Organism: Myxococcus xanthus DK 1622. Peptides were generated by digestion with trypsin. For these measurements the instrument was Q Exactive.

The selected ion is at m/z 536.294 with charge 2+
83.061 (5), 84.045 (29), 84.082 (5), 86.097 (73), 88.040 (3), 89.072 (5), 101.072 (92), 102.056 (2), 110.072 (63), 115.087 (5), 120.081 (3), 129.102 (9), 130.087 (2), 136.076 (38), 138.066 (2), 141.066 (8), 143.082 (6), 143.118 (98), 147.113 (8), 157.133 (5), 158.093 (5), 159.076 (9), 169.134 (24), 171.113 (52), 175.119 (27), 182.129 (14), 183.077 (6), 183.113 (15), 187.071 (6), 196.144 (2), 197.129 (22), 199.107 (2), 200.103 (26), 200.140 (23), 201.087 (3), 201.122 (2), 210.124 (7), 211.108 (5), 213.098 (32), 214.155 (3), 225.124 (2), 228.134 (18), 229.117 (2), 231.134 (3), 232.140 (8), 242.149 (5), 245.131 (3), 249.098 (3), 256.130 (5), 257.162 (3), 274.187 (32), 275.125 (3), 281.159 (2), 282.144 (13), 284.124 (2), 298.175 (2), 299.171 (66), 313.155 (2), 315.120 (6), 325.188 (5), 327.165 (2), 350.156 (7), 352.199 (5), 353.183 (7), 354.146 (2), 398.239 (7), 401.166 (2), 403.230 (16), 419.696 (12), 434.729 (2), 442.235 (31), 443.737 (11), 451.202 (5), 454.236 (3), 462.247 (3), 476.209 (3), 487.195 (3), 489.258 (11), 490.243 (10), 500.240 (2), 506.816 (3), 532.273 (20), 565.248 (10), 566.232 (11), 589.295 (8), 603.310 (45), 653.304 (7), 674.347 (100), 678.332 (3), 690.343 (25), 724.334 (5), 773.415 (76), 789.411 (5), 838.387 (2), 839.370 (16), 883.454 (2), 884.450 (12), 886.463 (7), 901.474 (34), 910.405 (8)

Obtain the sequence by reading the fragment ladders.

For the precursor at m/z 536.294 in charge state 2+, the neutral mass is 1070.573 Da.

y ions in order from the C-terminus, measured from water plus a proton (19.018):
y1 175.119: +156.101 = R
y2 274.187: +99.068 = V
y3 403.230: +129.043 = E
y4 532.273: +129.043 = E
y5 603.310: +71.037 = A
y6 674.347: +71.037 = A
y7 773.415: +99.068 = V
y8 901.474: +128.059 = Q
From the final y ion to the whole peptide (MH+): 170.11 = tentatively A + V, or G + L/I, order unknown

Start at 1.007 (a proton) and follow the b series from the N-terminus:
b2 171.113: +170.106 = tentatively A + V, or G + L/I, order unknown
b3 299.171: +128.058 = Q
b4 398.239: +99.068 = V

Putting the steps together: [170.106 Da]QVAAEEVR. This is not a full sequence.

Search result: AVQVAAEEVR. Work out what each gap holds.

- AV: calculated 170.106, observed 170.106
Its calculated mass is 1070.572 Da, and the precursor gives 1070.573.

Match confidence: firm
Peak identities:
84.045  immonium E-H2O
101.072  immonium Q
102.056  immonium E
115.087  int AA-CO
143.082  int AA
143.118  a2
158.093  y1-NH3
171.113  b2
175.119  y1
183.077  int AE-H2O
200.140  int VQ-CO
201.087  int AE
201.122  int EV-CO
211.108  int EV-H2O
228.134  int VQ
229.117  int EV
257.162  y2-NH3
274.187  y2
281.159  b3-H2O
282.144  b3-NH3
299.171  b3
398.239  b4
401.166  int AAEE
403.230  y3
442.235  y8-H2O^2
532.273  y4
603.310  y5
674.347  y6
773.415  y7
884.450  y8-NH3
901.474  y8
Probably mixed in: QLQHYADALNTHHG, charge 3, m/z 535.59; its peaks: y2 213.098, b2 242.149, y3 350.156, y4 451.202, y5 565.248, y6 678.332